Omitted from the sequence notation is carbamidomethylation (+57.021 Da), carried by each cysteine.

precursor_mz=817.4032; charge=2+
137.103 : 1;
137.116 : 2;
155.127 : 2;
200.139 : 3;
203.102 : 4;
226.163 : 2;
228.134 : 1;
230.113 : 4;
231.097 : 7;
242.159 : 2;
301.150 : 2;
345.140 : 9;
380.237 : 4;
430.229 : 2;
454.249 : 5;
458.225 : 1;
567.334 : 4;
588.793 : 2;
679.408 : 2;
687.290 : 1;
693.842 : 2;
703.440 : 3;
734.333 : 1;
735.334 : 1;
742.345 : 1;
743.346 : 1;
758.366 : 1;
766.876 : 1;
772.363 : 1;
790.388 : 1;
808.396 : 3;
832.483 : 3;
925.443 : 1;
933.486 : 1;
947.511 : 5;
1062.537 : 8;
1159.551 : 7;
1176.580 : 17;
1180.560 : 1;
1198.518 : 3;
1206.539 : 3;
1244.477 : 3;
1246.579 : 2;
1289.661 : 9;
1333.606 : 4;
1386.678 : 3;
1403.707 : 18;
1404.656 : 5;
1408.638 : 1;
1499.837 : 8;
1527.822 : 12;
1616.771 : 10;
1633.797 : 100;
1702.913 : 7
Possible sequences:
#1 TENLNDDEK(+8.01)LNNAK(+8.01), probability 99%
Mods: a heavy SILAC label on K9 and a heavy SILAC label on K14
Elemental formula: C53[13C]12H108N16[15N]4O28
Error: -0.5 ppm
Share of listed intensity explained: 73%
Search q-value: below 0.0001
Protein's organism: Homo sapiens
Observed mass: 1632.792 Da
Residues the ladder does not order: none
Explained peaks:
137.116 → y_1-H2O
155.127 → y_1
203.102 → a_2
226.163 → y_2
231.097 → b_2
345.140 → b_3
430.229 → a_4
454.249 → y_4
458.225 → b_4
567.334 → y_5
588.793 → y_10^2
687.290 → b_6
693.842 → y_12-NH3^2
703.440 → y_6
758.366 → y_13-NH3^2
766.876 → y_13^2
808.396 → precursor-H2O^2
832.483 → y_7
947.511 → y_8
1062.537 → y_9
1159.551 → y_10-NH3
1176.580 → y_10
1180.560 → b_10
1289.661 → y_11
1386.678 → y_12-NH3
1403.707 → y_12
1408.638 → b_12
1633.797 → precursor

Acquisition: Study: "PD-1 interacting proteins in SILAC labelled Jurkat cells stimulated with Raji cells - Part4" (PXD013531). Species of origin: Homo sapiens. Sample details: strain: Jurkat T cells with heavy-labelled Raji B cells; material: PD-1-OST affinity-purified complexes from cell lysate; extract: Strep-Tactin affinity purification. Protein cleavage by trypsin. Run on Orbitrap Fusion Lumos. Note that fragments of known charge are reported as if singly charged.